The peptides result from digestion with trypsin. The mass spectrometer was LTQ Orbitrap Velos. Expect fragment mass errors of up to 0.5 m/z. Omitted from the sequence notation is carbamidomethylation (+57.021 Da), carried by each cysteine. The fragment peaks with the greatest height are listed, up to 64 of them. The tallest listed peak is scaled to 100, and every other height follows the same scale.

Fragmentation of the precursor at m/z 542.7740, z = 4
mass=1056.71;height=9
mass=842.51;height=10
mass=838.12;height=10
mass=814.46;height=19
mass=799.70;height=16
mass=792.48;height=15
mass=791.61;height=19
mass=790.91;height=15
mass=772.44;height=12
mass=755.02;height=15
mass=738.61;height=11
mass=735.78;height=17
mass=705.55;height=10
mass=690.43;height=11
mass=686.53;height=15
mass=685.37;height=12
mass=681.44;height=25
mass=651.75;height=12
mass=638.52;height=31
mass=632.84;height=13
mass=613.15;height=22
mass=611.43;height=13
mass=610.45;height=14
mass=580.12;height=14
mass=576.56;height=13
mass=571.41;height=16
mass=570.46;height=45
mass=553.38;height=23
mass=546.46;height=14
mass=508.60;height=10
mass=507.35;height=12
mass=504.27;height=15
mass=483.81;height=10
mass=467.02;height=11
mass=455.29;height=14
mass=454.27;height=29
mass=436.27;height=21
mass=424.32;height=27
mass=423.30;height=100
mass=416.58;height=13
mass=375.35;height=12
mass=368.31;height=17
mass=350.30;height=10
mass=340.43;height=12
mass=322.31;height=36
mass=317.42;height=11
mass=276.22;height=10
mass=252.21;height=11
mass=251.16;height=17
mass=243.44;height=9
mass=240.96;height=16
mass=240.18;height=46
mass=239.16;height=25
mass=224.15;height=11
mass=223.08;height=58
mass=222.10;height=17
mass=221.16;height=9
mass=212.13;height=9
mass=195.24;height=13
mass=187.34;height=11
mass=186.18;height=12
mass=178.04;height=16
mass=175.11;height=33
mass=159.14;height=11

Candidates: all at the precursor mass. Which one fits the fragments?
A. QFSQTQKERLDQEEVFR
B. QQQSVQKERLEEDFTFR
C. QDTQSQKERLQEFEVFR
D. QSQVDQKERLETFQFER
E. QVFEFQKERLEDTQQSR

B (QQQSVQKERLEEDFTFR). b and y ions matched: 9 for A, 11 for B, 3 for C, 5 for D and 7 for E.

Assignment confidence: high
Matched peaks:
175.11 y1
239.16 b2-H2O
240.18 b2-NH3
322.31 y2
423.30 y3
424.32 y3 13C
454.27 b4-H2O
553.38 b5-H2O or y4-NH3
570.46 y4
681.44 b6-H2O
685.37 y5
735.78 y11 2+
799.70 y12 2+
814.46 y6
1056.71 y8